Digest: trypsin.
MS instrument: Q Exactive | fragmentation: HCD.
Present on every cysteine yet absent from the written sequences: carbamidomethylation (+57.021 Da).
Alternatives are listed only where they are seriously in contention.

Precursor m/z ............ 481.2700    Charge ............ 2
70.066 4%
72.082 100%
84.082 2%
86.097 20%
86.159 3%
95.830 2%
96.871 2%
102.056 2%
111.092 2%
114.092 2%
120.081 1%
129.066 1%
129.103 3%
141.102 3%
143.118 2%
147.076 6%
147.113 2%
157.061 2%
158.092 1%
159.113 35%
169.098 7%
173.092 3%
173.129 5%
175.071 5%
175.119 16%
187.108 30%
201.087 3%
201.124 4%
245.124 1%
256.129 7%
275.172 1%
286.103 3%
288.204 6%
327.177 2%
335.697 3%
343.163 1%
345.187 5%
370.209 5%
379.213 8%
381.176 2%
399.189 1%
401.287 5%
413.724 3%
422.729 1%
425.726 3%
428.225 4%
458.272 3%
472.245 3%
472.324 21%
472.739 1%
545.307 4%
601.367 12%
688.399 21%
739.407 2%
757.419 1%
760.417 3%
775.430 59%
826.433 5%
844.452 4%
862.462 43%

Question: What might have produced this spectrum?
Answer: VSSSEALIR, confident, 99%

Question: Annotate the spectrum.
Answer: 72.082 immonium V, 86.097 immonium L/I, 102.056 immonium E, 147.076 int(SS-28), 157.061 int(SS-18), 158.092 y1-17, 159.113 a2, 169.098 b2-18, 173.092 int(EA-28), 175.071 int(SS), 175.119 y1, 187.108 b2, 201.087 int(EA), 256.129 b3-18, 288.204 y2, 335.697 y6-18^2, 343.163 b4-18, 379.213 y7-18^2, 401.287 y3, 422.729 y8-18^2, 472.324 y4, 601.367 y5, 688.399 y6, 757.419 y7-18, 775.430 y7, 844.452 y8-18, 862.462 y8

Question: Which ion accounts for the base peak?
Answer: mz=72.082; ion=immonium V; description=the immonium ion of valine

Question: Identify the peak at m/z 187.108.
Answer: Identity of m/z 187.108: b2 - the first 2 residues (VS), charge 1+.

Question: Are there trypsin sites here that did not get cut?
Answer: There are none.

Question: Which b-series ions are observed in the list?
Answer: b2.